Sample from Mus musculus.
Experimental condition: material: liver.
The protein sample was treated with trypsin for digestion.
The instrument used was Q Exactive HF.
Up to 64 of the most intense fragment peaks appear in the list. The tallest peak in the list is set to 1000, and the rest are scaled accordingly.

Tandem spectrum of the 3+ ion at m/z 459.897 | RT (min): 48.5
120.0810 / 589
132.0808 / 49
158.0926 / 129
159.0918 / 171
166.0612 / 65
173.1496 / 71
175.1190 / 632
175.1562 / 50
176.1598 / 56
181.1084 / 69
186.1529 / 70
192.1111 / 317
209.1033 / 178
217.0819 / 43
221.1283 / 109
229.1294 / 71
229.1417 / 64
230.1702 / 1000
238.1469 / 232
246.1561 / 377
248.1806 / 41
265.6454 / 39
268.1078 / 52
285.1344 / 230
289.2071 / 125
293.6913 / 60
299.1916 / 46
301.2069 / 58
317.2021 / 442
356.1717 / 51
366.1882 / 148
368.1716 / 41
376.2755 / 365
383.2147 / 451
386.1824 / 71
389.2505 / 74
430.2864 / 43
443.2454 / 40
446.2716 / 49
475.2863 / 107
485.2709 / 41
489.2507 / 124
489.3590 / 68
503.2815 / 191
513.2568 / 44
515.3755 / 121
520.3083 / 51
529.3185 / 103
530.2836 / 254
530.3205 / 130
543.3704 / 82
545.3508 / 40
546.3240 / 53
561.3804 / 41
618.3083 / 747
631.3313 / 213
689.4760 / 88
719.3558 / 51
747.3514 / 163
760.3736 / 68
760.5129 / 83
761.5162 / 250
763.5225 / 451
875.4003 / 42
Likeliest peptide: [TMT6plex]-SWN[Deamidated]ETFHAR
Conf.: 0.99
Other candidates: none
Mods: a TMT 6/10/11-plex tag on the N-terminus and deamidation on N3
Chemical formula: C59[13C]4H89N16[15N]O18
Calculated monoisotopic mass: 1376.6676 Da
Matched intensity: 68%
Backbone bonds with an ion: 8 of 8
Source protein: ATP synthase peripheral stalk subunit d, mitochondrial (Atp5pd, Q9DCX2)
Location: 33-41
Precursor neutral mass: 1376.669 Da
Fragment annotation: 120.08 F immonium; 158.09 y1-17; 159.09 W immonium; 175.12 y1; 181.11 internal HA-28; 192.11 y3^2; 209.10 internal HA; 229.13 y2-17; 230.17 cleaved tag; 246.16 y2; 265.65 y4^2; 285.13 internal FH; 289.21 a1; 317.20 b1; 356.17 internal FHA; 366.19 y3-17; 368.17 internal TFH-18; 383.21 y3; 386.18 internal TFH; 475.29 a2; 485.27 b2-18; 503.28 b2; 513.26 y4-17; 530.28 y4; 618.31 b3; 631.33 y5; 719.36 a4; 747.35 b4; 760.37 y6; 875.40 y7